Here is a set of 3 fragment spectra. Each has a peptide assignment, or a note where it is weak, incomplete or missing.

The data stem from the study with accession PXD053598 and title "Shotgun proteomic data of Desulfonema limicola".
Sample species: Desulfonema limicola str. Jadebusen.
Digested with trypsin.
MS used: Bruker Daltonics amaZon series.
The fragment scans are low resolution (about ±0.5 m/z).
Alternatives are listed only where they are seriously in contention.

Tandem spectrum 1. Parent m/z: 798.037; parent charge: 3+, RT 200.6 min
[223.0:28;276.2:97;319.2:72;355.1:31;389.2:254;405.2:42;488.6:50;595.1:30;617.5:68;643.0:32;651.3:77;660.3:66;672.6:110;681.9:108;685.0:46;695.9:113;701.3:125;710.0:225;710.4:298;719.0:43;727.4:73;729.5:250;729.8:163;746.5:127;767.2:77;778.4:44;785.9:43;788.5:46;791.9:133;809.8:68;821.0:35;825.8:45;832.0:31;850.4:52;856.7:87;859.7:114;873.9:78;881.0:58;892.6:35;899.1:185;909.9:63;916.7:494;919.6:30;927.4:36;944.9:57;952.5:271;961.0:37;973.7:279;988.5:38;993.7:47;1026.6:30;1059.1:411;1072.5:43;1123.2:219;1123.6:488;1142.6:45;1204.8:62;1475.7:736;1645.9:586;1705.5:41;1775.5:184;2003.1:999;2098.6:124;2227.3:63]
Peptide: HDSIPEQAFYMVGGIEEVLEK as its M+1 isotope, 35%; or HDSIPEQ(deam)AFYMVGGIEEVLEK, 35%
A deamidated peptide is hard to tell from a heavier isotope of the unmodified one.
Peak labels, assuming the first:
b18 2003.1
b13 1475.7
b15 1645.9
y8 916.7
y9 973.7
b17²⁺ 952.5
y3 389.2
y6-NH3 or b13-H2O²⁺ 729.5
b12²⁺ 710.0
b20²⁺ 1123.2
precursor-H2O³⁺ 791.9
y6 746.5
b12-H2O²⁺ or b12-NH3²⁺ 701.3
y7 859.7
y2 276.2
b14²⁺ 767.2
y5 617.5
b11²⁺ 660.3
y4 488.6
y17-H2O²⁺ 961.0
b10²⁺ 595.1
y18²⁺ 1026.6

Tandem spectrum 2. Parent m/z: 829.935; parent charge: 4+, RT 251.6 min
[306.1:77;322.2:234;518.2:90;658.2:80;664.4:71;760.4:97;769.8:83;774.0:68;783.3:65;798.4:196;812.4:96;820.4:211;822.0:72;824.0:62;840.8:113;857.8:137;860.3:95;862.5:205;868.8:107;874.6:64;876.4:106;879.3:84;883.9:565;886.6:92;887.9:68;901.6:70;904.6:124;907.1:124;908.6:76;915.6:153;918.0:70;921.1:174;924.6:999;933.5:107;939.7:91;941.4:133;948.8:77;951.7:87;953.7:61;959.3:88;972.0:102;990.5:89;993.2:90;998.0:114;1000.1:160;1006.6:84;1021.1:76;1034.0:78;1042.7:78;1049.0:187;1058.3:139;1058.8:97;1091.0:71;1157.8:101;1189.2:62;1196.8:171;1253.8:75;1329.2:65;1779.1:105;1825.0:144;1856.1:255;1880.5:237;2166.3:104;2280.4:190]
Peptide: VALSALTAAEYFRDEEGQDVLIFIDNIFR as its M+1 isotope, 90%
Calculated monoisotopic mass: 3314.6823 Da; Matched intensity: 32%; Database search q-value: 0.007; From protein: ATP synthase subunit beta (atpD, A0A975B4D3)
Peak labels:
y7 924.6
b16²⁺ 883.9
y2 322.2
b9 798.4
y23³⁺ 921.1
b22²⁺ 1196.8
y15²⁺ 904.6
y6-NH3 760.4
b19²⁺ 1034.0
y5 664.4

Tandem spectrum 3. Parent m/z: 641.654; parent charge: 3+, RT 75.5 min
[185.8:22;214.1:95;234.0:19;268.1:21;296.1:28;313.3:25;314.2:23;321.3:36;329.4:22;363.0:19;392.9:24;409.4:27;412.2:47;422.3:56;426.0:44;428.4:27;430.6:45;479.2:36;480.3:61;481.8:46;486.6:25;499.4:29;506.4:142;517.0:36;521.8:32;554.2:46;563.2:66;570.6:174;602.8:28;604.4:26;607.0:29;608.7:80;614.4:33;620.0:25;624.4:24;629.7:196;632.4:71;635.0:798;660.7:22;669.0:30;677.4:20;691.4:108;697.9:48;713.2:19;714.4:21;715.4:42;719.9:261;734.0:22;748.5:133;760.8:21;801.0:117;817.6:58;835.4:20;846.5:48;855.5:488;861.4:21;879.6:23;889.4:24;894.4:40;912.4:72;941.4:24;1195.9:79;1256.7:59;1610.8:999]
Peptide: VNVN(deam)GGSVALGHPIGASGC(cam)R, 95%
Calculated monoisotopic mass: 1921.9428 Da; Matched intensity: 52%; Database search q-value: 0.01; From protein: Acetyl-CoA acetyltransferase (atoB, A0A975GI95)
Peak labels:
y17 1610.8
y18²⁺ 855.5
y15²⁺ 719.9
y18³⁺ 570.6
y10²⁺ 506.4
y16²⁺ 748.5
y14²⁺ 691.4
b2 214.1
y19³⁺ 608.7
y12 1195.9
y8 817.6
y18-H2O²⁺ 846.5
y4 479.2
b3-NH3 296.1
b4 428.4
y8²⁺ 409.4
b3 313.3